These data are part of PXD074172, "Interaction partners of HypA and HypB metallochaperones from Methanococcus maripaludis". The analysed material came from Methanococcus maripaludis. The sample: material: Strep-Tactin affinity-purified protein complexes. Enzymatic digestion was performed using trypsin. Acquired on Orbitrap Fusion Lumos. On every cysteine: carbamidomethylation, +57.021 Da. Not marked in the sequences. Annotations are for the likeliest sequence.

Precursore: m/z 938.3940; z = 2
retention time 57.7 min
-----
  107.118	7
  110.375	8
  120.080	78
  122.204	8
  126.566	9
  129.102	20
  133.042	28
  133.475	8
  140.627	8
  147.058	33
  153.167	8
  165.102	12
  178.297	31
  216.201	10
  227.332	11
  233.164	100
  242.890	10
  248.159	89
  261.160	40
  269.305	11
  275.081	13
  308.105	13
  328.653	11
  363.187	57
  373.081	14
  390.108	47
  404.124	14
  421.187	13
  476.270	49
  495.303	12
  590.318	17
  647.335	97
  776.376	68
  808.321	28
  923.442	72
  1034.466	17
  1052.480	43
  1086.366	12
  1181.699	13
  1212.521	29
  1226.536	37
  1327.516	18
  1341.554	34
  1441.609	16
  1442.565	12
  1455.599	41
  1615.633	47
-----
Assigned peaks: none made
Proposed sequence: unidentified
Observed mass: 1874.773 Da